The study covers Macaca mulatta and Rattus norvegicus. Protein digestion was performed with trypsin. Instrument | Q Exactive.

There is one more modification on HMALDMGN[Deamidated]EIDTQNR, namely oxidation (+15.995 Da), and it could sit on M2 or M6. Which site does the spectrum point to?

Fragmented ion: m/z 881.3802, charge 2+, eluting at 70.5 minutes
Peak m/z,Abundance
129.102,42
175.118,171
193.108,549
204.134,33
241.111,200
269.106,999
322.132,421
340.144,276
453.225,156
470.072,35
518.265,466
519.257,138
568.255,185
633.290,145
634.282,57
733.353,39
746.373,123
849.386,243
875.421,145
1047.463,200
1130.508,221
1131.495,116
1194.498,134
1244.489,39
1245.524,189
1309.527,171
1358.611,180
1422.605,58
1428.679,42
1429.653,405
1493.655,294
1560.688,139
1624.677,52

M6, not M2, is consistent with b2 at 269.106, b3 at 340.144 and y13 at 1493.655. The answer is M6, corresponding to HMALDM[Oxidation]GN[Deamidated]EIDTQNR.

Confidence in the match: 98%
Marked peaks: y1 (175.118) | a2 (241.111) | b2 (269.106) | b3-H2O (322.132) | b3 (340.144) | b4 (453.225) | y4 (518.265) | b5 (568.255) | y5 (633.290) | y6 (746.373) | y7 (875.421) | y9 (1047.463) | y10-CH4SO (1130.508) | y10 (1194.498) | b11 (1244.489) | y11-CH4SO (1245.524) | y11 (1309.527) | y12-CH4SO (1358.611) | y12 (1422.605) | y13-CH4SO (1429.653) | y13 (1493.655) | y14-CH4SO (1560.688) | y14 (1624.677)